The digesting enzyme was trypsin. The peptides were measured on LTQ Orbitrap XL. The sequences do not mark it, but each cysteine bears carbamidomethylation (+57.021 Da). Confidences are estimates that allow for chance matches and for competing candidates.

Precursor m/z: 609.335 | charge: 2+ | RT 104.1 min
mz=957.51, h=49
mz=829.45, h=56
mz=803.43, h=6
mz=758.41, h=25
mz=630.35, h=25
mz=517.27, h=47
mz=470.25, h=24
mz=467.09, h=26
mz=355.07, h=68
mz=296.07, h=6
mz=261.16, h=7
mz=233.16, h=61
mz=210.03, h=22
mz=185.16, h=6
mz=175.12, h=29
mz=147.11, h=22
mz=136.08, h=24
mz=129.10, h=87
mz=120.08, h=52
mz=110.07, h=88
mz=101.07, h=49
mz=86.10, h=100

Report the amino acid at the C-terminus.
Arginine, R.

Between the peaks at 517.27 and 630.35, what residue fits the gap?
That is a gap of 113.08, so it matches leucine or isoleucine (L/I) (residue mass 113.08).

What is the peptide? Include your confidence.
1) LFQAQLGTSPR 99%

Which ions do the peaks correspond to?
{"175.12": "y1", "517.27": "y5", "630.35": "y6", "829.45": "y8", "957.51": "y9", "261.16": "b2", "470.25": "y9-18^2", "233.16": "a2", "86.10": "Imm-L/I", "101.07": "Imm-Q", "120.08": "Imm-F"}

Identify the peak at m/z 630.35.
Ion y6 is the peak at m/z 630.35: the last 6 residues (LGTSPR), charge 1+.

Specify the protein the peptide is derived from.
Transcriptional regulator, AraC family (PP_3526, Q88H39), residues 268 to 278.

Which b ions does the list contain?
b2.